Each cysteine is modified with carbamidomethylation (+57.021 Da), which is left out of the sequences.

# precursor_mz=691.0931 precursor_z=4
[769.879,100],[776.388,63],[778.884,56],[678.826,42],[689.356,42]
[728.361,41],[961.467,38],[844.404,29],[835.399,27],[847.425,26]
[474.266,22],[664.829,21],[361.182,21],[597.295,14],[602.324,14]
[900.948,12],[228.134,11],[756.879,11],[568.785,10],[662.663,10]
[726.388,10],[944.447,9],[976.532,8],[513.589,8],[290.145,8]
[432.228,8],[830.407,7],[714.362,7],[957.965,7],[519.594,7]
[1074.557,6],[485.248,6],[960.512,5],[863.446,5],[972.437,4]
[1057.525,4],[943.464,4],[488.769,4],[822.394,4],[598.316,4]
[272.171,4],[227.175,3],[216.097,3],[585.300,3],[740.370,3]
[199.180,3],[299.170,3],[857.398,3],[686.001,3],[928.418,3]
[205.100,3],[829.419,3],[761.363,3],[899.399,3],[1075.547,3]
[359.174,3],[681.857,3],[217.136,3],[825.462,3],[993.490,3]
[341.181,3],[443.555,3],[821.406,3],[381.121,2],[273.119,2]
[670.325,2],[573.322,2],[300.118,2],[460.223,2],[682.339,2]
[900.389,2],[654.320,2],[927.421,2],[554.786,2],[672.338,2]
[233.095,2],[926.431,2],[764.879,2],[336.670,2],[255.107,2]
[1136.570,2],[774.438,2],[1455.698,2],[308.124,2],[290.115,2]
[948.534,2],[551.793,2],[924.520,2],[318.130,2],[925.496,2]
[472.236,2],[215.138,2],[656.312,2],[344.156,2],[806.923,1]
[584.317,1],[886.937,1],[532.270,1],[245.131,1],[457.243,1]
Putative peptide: NRVDLQHLCGYVTMLNASSQLADR
Confidence in the match: 0.99
Modifications: only the fixed ones
Formula: C115H189N37O38S2
Explained intensity: 82%
Protein: Protein FAM91A1 (FAM91A1, Q658Y4)
Peaks accounted for: 205.100 internal TM-CO, 216.097 internal SQ, 217.136 internal ML-CO, 228.134 internal LN, 233.095 internal TM, 245.131 internal ML, 273.119 y2-NH3, 290.145 y2, 299.170 internal LNA, 336.670 y6-NH3^2, 344.156 y3-NH3, 359.174 internal MLN, 361.182 y3, 381.121 internal CGY, 432.228 b7^2, 457.243 y4-NH3, 460.223 internal TMLN, 472.236 y9-H2O^2, 474.266 y4, 485.248 b4, 488.769 b8^2, 519.594 b13^3, 568.785 b9^2, 584.317 y5-H2O, 585.300 y5-NH3, 597.295 b10^2, 602.324 y5, 662.663 b17^3, 678.826 b11^2, 689.356 y6, 726.388 b6, 728.361 b12^2, 769.879 b13-H2O^2, 776.388 y7, 778.884 b13^2, 829.419 y8-H2O, 835.399 b14-H2O^2, 844.404 b14^2, 847.425 y8, 863.446 b7, 900.948 b15^2, 943.464 y9-H2O, 944.447 y9-NH3, 948.534 a8, 957.965 b16^2, 961.467 y9, 976.532 b8, 993.490 b17^2, 1057.525 y10-NH3, 1074.557 y10, 1075.547 y10 13C, 1136.570 b9

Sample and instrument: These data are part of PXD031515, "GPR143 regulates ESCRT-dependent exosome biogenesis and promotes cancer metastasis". The sample originates from Homo sapiens. Instrument of acquisition: Q Exactive.